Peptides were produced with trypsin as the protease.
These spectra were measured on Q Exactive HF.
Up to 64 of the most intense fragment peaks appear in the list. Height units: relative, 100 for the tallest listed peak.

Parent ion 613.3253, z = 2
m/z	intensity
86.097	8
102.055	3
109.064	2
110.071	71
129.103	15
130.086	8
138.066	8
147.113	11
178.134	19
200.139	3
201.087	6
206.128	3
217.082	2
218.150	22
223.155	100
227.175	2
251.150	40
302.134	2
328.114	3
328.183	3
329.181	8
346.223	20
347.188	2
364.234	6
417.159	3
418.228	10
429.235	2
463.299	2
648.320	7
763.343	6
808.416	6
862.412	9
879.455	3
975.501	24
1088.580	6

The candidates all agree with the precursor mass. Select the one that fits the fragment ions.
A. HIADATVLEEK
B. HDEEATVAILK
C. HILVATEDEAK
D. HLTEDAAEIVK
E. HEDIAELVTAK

Choice C (HILVATEDEAK). Looking at matched b and y ions, we get 4 for A, 2 for B, 11 for C, 4 for D and 3 for E.

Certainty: very strong, 99%
Fragment matches: imm(L/I) = 86.097; imm(E) = 102.055; imm(H) = 110.071; y1-H2O = 129.103; y1-NH3 = 130.086; y1 = 147.113; y2-H2O = 200.139; int(EA) = 201.087; y2 = 218.150; a2 = 223.155; int(IL) = 227.175; b2 = 251.150; int(ATE) = 302.134; y3-H2O = 329.181; b3-H2O = 346.223; y3 = 347.188; b3 = 364.234; int(ATED) = 417.159; b4 = 463.299; y7 = 763.343; y8 = 862.412; b8 = 879.455; y9 = 975.501; y10 = 1088.580